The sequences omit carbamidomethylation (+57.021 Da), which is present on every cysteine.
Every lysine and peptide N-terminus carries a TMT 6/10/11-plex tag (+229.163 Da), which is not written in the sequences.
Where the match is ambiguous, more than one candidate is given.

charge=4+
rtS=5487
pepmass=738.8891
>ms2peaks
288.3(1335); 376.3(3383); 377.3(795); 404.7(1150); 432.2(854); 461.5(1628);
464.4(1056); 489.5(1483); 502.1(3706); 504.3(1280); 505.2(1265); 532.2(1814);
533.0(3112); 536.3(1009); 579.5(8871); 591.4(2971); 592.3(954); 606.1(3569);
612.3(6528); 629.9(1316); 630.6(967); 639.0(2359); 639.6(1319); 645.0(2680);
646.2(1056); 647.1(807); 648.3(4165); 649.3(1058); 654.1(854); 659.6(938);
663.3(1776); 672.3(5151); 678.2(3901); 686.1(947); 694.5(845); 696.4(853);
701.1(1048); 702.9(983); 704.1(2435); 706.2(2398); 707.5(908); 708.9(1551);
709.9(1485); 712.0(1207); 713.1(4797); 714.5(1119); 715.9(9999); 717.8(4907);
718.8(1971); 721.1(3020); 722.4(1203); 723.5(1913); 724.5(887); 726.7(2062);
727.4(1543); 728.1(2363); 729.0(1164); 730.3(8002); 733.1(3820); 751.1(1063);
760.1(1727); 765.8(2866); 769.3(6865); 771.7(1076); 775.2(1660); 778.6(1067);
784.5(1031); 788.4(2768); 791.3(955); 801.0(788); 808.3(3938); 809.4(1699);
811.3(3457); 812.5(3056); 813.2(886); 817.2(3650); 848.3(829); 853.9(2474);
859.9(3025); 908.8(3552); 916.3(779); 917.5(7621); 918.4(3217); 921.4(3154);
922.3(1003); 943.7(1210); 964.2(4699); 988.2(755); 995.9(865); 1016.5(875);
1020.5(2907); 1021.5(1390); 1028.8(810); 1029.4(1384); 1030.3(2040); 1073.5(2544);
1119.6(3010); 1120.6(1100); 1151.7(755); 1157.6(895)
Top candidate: TTPMDSTGVPHVLEHTVLCGSQK
Estimated confidence: confident
Could also be: none in contention
PTMs: only the fixed ones
Chemical formula: C121[13C]8H212N32[15N]2O40S2
Calculated mass: 2951.5251 Da
Precursor mass error: +0.8 ppm
Intensity explained: 35%
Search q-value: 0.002
Source protein: Presequence protease, mitochondrial (Pitrm1, Q8K411)
Location: 94-116
Species: Mus musculus
Precursor neutral mass: 2951.527 Da
Residues the ladder does not order: T1-T2, P3-D5, S6-V9, P10-V12, L13-H15, T16-V17
Annotation: 376.3 y1, 377.3 y1 13C, 432.2 b2, 504.3 y2, 591.4 y3, 592.3 y3 13C, 612.3 y14^3, 648.3 y4, 649.3 y4 13C, 678.2 b17^3, 715.9 b18^3, 726.7 b12^2 or y18^3, 751.1 y11^2, 769.3 b19^3, 775.2 b5, 808.3 y5, 809.4 y5 13C, 817.2 b21^3, 859.9 b22^3 or y13-18^2, 916.3 b15^2, 917.5 y14^2, 921.4 y6, 922.3 y6 13C, 1016.5 b17^2, 1020.5 y7 or b8, 1119.6 b9, 1120.6 b9 13C

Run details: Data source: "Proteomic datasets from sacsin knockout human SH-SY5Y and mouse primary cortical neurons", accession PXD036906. Sample: Mus musculus. The proteins underwent trypsin digestion. MS2 fragmentation method: CID. Expect fragment mass errors of up to 0.5 m/z.